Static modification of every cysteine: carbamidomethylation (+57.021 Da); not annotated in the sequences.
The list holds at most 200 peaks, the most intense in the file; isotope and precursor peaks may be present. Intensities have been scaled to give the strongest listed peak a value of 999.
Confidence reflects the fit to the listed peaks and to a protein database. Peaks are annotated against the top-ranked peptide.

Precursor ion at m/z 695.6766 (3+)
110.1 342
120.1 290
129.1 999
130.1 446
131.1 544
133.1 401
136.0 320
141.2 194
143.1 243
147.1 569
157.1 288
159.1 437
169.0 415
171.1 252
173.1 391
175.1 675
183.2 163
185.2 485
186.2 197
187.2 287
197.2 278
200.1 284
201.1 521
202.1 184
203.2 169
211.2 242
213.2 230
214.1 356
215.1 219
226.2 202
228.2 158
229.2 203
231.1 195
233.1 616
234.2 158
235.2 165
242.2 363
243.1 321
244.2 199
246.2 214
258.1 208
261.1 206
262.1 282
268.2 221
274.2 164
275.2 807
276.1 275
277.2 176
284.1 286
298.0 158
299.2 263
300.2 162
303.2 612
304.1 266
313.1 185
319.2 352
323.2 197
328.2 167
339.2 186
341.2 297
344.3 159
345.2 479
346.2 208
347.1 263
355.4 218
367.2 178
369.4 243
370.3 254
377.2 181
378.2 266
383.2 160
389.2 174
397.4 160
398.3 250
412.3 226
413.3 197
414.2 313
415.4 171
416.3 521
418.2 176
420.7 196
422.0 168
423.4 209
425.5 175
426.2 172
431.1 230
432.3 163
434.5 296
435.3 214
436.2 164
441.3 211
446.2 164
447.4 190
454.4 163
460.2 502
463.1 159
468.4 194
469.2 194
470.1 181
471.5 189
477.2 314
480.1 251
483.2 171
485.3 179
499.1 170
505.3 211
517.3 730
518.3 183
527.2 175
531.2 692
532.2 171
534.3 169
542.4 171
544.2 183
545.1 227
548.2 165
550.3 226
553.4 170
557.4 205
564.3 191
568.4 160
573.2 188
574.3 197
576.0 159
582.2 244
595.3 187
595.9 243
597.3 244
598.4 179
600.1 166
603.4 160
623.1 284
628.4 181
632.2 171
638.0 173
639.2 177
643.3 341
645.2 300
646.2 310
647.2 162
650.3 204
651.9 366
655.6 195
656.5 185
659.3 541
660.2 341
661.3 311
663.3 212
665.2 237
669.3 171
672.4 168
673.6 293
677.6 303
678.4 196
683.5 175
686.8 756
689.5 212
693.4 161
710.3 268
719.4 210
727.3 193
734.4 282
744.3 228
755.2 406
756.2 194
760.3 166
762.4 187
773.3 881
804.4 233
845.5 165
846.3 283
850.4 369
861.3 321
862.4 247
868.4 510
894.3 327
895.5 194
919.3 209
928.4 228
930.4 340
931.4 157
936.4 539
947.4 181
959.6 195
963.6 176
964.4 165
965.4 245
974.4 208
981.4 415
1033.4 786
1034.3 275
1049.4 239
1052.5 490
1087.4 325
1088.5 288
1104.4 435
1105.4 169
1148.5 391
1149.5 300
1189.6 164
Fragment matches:
- 110.1: H immonium
- 131.1: a2
- 136.0: Y immonium
- 157.1: y1-H2O
- 159.1: b2
- 175.1: y1
- 274.2: y2
- 319.2: b3
- 345.2: y3
- 460.2: y4
- 517.3: y9(2+)
- 531.2: y5
- 532.2: y5 13C
- 643.3: y17(3+)
- 659.3: y6
- 734.4: y13(2+)
- 755.2: b7
- 756.2: b7 13C
- 773.3: y7
- 850.4: b8-H2O
- 868.4: b8
- 936.4: y8
- 981.4: b9
- 1033.4: y9
- 1034.3: y9 13C
- 1052.5: b10
- 1104.4: y10
- 1105.4: y10 13C
What it could be:
  SACGELHLIAPYNQADAVR, almost certain, 99%
Mods: only the fixed ones | Formula: C89H141N27O29S | Intensity explained: 23% | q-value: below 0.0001 | Measured neutral mass: 2084.008 Da

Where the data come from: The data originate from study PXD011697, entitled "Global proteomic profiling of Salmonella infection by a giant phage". Species of origin: Salmonella phage SPN3US. Experimental condition: material: cells; medium: M9CA medium with glucose. The sample was digested using trypsin. These spectra were measured on Orbitrap Fusion Lumos. The fragment scans are low resolution (about ±0.5 m/z).